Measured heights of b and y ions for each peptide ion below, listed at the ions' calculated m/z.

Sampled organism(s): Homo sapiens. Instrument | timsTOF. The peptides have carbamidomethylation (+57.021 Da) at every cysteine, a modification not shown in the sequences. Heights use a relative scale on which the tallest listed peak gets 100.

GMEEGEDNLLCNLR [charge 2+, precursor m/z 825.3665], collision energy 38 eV
288.20	45	y_2
318.11	32	b_3
402.25	75	y_3
447.15	41	b_4
504.18	21	b_5
562.28	56	y_4
633.22	71	b_6
675.36	100	y_5
748.25	30	b_7
788.44	52	y_6
902.49	59	y_7
975.37	23	b_9
1017.51	26	y_8
1088.46	26	b_10
1146.56	26	y_9
1203.58	68	y_10
1248.49	25	b_11
1332.62	29	y_11
1362.53	20	b_12

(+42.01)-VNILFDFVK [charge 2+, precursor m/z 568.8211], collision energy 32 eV
246.18	34	y_2
256.13	31	b_2
369.21	20	b_3
393.25	42	y_3
482.30	41	b_4
508.28	44	y_4
655.34	100	y_5
744.39	20	b_6
768.43	77	y_6
881.51	46	y_7
891.46	33	b_7
995.56	40	y_8

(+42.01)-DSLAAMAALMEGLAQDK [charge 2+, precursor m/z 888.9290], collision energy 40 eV
390.20	43	y_3
461.24	42	y_4
574.32	100	y_5
891.42	46	y_8
1146.52	24	b_11
1203.54	61	b_12
1316.62	32	b_13

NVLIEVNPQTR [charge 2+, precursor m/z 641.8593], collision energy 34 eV
214.12	20	b_2
276.17	20	y_2
327.20	31	b_3
440.29	9	b_4
501.28	54	y_4
569.33	16	b_5
615.32	25	y_5
668.40	18	b_6
714.39	39	y_6
843.43	100	y_7
956.52	48	y_8
1069.60	34	y_9
1108.60	6	b_10

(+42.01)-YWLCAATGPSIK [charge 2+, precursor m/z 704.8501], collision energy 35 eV
260.20	52	y_2
347.23	38	y_3
392.16	98	b_2
444.28	35	y_4
501.30	100	y_5
505.24	35	b_3
602.35	41	y_6
665.28	25	b_4
673.39	14	y_7
736.31	25	b_5
744.43	41	y_8
807.35	9	b_6
904.46	91	y_9
965.42	14	b_8
1017.54	90	y_10
1203.62	21	y_11
1262.59	18	b_11

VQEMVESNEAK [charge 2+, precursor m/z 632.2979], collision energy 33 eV
228.13	99	b_2
347.19	39	y_3
357.18	100	b_3
461.24	41	y_4
488.22	43	b_4
548.27	74	y_5
587.29	41	b_5
677.31	78	y_6
776.38	96	y_7
907.42	36	y_8
917.40	19	b_8
1036.46	95	y_9
1046.45	19	b_9
1164.52	61	y_10

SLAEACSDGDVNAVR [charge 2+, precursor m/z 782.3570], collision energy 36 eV
201.12	45	b_2
272.16	37	b_3
274.19	67	y_2
345.22	28	y_3
401.20	57	b_4
459.27	100	y_4
472.24	40	b_5
558.34	64	y_5
632.27	70	b_6
673.36	48	y_6
719.30	23	b_7
730.38	33	y_7
834.33	29	b_8
845.41	50	y_8
932.44	93	y_9
1006.38	25	b_10
1092.47	45	y_10
1105.45	30	b_11
1163.51	84	y_11
1219.49	44	b_12
1290.53	17	b_13
1292.55	25	y_12
1363.59	45	y_13